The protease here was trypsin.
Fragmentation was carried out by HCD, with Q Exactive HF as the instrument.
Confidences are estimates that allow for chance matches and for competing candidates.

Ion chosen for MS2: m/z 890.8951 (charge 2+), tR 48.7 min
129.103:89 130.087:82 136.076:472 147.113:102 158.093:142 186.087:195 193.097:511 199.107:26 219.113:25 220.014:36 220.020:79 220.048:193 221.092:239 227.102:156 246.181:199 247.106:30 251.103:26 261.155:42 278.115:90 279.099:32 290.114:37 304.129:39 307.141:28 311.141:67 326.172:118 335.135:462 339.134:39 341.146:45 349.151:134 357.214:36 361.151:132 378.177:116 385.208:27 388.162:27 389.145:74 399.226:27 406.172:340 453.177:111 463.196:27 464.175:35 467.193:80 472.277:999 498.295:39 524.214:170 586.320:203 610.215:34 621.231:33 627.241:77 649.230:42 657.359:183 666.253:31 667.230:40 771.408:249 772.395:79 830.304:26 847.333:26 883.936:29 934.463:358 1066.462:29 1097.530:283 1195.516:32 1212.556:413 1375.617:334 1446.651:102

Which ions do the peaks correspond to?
{"y1-H2O": 129.103, "y1-NH3": 130.087, "imm. Y": 136.076, "y1": 147.113, "internal NA-CO": 158.093, "internal NA": 186.087, "a2": 193.097, "internal PE-CO": 199.107, "b2": 221.092, "internal PE": 227.102, "y2": 246.181, "internal YD-CO": 251.103, "internal YN": 278.115, "internal YD": 279.099, "a3": 307.141, "internal PEV": 326.172, "b3": 335.135, "internal NPE": 341.146, "internal YNA": 349.151, "y3-H2O": 357.214, "a4": 378.177, "b4-H2O": 388.162, "b4-NH3": 389.145, "b4": 406.172, "internal YNAN": 463.196, "internal NAYD": 464.175, "y4": 472.277, "y5": 586.320, "y6": 657.359, "b6-H2O": 666.253, "b6-NH3": 667.230, "b7-NH3": 830.304, "b7": 847.333, "y8": 934.463, "y9": 1097.530, "y10-NH3": 1195.516, "y10": 1212.556, "y11": 1375.617, "y12": 1446.651}

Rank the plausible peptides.
  GYNAYDYYNANPEVK: 99%

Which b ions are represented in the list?
b2, b3, b4 and b7.

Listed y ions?
y1, y2, y4, y5, y6, y8, y9, y10, y11 and y12.

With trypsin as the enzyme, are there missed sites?
None present.